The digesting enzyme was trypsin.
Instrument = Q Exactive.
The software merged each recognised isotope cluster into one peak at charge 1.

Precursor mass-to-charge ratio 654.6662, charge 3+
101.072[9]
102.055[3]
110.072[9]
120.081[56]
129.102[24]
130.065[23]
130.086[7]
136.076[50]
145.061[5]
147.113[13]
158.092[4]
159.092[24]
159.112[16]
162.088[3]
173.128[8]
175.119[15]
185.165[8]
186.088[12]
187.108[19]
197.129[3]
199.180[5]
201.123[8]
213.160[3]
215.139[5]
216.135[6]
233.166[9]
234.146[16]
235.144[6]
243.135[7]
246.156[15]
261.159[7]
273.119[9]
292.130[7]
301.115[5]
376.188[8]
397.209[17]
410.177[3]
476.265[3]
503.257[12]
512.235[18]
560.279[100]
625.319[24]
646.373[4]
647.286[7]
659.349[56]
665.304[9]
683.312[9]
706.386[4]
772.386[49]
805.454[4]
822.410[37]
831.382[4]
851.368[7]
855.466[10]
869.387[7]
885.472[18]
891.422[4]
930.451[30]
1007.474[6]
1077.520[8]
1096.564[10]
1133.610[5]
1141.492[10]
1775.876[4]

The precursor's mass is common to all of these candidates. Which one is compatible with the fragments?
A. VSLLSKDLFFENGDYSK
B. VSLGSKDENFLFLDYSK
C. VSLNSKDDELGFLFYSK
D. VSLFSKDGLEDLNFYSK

VSLGSKDENFLFLDYSK, labeled B.

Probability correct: 99%
Annotation: y1 = 147.113 | y2 = 234.146 | y3 = 397.209 | y4 = 512.235 | y5 = 625.319 | y6 = 772.386 | y7 = 885.472 | y15 = 1775.876 | b2 = 187.108 | b9 = 930.451 | b10 = 1077.520 | y1-18 = 129.102 | y1-17 = 130.086 | y2-18 = 216.135 | a2 = 159.112 | int(FLD) = 376.188 | imm(E) = 102.055 | imm(F) = 120.081 | imm(Y) = 136.076